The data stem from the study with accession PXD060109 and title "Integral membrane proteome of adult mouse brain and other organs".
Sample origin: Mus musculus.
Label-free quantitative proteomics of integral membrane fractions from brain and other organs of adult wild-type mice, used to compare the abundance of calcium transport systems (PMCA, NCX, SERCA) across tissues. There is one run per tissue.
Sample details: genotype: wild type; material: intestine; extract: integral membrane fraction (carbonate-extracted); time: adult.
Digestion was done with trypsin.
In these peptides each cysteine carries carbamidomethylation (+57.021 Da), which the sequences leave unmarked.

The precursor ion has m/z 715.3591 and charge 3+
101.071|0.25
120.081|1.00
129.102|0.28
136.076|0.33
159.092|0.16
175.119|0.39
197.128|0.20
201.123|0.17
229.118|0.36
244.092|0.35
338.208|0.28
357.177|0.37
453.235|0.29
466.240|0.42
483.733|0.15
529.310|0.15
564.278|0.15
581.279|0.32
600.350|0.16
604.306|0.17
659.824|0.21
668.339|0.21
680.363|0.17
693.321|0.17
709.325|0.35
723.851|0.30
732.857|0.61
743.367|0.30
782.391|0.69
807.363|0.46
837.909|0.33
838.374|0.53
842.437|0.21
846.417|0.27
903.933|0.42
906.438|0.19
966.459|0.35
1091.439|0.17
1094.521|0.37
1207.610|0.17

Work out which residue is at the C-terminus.
R (arginine).

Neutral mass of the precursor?
Subtract 1.00728 from the m/z and multiply the result by 3: 2143.055 Da.

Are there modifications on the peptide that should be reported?
Yes. On the peptide: cyclisation to pyroglutamate on the N-terminus.

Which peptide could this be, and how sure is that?
1. [-17.0265]-QLLDQVEQIQKEQDYQR	0.99

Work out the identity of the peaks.
101.071 = immonium Q, 136.076 = immonium Y, 175.119 = y1, 197.128 = a2, 201.123 = internal-LD-28, 229.118 = internal-LD, 244.092 = internal-DQ, 338.208 = b3, 357.177 = internal-LDQ, 453.235 = b4, 466.240 = y3, 483.733 = y7^2, 581.279 = y4, 604.306 = y9^2, 659.824 = y10-17^2, 668.339 = y10^2, 680.363 = b6, 709.325 = y5, 723.851 = y11-18^2, 732.857 = y11^2, 782.391 = b13^2, 837.909 = y13-17^2, 838.374 = y6, 846.417 = y13^2, 903.933 = y14^2, 966.459 = y7, 1094.521 = y8, 1207.610 = y9
Another precursor seems to contribute: APDAWDYSQGFVNEEM[+15.9949]IR, charge 3, m/z 715.32; its peaks: 564.278 = y4, 693.321 = y5, 807.363 = y6, 906.438 = y7, 1091.439 = b10